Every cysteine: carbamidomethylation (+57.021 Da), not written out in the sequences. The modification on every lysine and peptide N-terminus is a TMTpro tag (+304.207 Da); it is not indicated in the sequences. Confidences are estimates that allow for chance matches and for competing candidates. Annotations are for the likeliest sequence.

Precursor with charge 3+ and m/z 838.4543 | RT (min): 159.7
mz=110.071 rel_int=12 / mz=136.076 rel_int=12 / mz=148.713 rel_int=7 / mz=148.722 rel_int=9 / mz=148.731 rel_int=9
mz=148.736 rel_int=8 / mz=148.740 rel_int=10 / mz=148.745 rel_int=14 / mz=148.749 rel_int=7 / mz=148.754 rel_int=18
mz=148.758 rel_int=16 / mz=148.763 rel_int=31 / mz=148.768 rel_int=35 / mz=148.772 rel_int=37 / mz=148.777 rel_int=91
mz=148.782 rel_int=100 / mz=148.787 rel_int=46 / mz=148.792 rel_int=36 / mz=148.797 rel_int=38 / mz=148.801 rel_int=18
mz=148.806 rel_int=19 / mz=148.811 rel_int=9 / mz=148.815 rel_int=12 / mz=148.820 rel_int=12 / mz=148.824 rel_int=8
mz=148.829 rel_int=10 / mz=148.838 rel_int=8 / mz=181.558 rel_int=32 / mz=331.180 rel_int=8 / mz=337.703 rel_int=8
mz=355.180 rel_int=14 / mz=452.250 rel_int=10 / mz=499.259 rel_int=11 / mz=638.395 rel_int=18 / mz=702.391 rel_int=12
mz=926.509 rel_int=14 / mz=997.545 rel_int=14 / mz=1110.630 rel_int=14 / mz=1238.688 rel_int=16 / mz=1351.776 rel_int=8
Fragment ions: 926.51: y7 | 997.55: y8 +A | 1110.63: y9 +L | 1238.69: y10 +Q | 1351.78: y11 +I | 452.25: b1 +M[Oxidation] | 702.39: b3 +LH | 638.40: b3-CH4SO | 499.26: b6-H2O++ | 110.07: imm. H | 136.08: imm. Y
Suggested sequence: M[Oxidation]LHPDTFIQLALQLAYYR, strong, 90%
Modified residues: oxidation on M1
Chemical formula: C111[13C]7H182N26[15N]2O30S
Share of listed intensity explained: 17%
Protein match: Peroxisomal carnitine O-octanoyltransferase (CROT, Q9UKG9)
Residues whose order the peaks leave open: L2-H3, P4-F7, L12-R18

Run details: Species of origin: Homo sapiens. The sample: strain: HEK293T; material: cell lysate; extract: DBIA-labelled cysteine peptides, streptavidin enrichment. Protease: trypsin. Spectra from Orbitrap Eclipse, fragmentation method HCD.